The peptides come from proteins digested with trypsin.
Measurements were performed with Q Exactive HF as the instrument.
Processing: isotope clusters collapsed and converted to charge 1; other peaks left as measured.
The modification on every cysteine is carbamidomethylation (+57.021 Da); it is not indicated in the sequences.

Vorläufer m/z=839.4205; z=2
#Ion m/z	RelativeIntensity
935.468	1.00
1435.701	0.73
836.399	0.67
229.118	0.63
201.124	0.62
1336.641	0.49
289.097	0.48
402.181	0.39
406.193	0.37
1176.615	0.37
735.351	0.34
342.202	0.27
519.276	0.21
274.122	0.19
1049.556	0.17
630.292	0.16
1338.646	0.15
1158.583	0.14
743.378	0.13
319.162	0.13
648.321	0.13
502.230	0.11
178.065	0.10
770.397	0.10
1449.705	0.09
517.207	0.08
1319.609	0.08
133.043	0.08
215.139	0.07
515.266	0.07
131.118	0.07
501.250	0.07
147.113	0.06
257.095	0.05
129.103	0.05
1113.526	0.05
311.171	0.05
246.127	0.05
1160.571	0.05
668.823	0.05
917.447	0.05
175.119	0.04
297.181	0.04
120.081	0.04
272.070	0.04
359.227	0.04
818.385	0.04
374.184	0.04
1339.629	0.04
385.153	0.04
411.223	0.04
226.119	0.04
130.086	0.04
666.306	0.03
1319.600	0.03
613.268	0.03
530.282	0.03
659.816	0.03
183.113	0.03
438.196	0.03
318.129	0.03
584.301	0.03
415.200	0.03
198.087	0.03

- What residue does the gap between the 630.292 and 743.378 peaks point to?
  A residue mass of 113.084, that of leucine or isoleucine (L/I), matches the observed gap of 113.086.

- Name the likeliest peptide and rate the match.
  DIICQIVTSEISGDK
Confidence in the match: secure

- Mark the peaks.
  y1 at 147.113, y3 at 319.162, y4 at 406.193, y5 at 519.276, y6 at 648.321, y7 at 735.351, y8 at 836.399, y9 at 935.468, y11 at 1176.615, y12 at 1336.641, y12++ at 668.823, b2 at 229.118, b3 at 342.202, b4 at 502.230, b5 at 630.292, b6 at 743.378, y1-H2O at 129.103, y1-NH3 at 130.086, y8-H2O at 818.385, y12-NH3 at 1319.609, y12-H2O++ at 659.816, b5-NH3 at 613.268, a2 at 201.124, int IC-CO at 246.127, int IC at 274.122, int CQ at 289.097, int TSE at 318.129, int ICQ at 402.181, int CQIV at 501.250, int IICQ at 515.266, C(cam) immonium at 133.043

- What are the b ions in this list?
  b2, b3, b4, b5 and b6.

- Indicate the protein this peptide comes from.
  Large ribosomal subunit protein uL18 C-terminal eukaryotes domain-containing protein (BJF96_g1515, A0AA45AQQ0), residues 59 to 73; number of other genes with the same peptide: 1.

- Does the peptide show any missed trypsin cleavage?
  There are none.